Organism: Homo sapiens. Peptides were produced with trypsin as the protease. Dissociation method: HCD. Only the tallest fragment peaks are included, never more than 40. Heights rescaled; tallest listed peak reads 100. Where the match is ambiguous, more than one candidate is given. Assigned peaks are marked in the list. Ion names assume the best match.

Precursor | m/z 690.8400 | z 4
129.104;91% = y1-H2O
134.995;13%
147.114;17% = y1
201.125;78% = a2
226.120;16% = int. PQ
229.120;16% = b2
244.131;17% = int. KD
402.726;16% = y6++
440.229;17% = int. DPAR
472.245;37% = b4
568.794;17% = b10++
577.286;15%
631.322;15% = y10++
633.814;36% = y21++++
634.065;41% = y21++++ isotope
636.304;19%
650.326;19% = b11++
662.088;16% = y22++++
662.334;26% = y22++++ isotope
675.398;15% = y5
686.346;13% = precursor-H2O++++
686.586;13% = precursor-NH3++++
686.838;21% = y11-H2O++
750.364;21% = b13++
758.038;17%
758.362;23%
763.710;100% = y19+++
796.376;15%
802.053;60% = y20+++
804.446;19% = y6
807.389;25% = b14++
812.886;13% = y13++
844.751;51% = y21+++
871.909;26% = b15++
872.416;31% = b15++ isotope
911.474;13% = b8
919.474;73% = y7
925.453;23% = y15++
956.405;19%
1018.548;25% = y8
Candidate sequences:
#1 DIKDPARDPQYAENEVDEMRIQK [99%]
Molecular formula: C116H186N34O42S; Share of listed intensity explained: 89%; Cleavages seen: 14 of 22; Source protein: Cytoplasmic dynein 2 light intermediate chain 1 (DYNC2LI1, Q8TCX1); Position in protein: 307-329; Order not fixed by the main ion series: P5-D8, P9-Q10, A12-E13, M19-Q22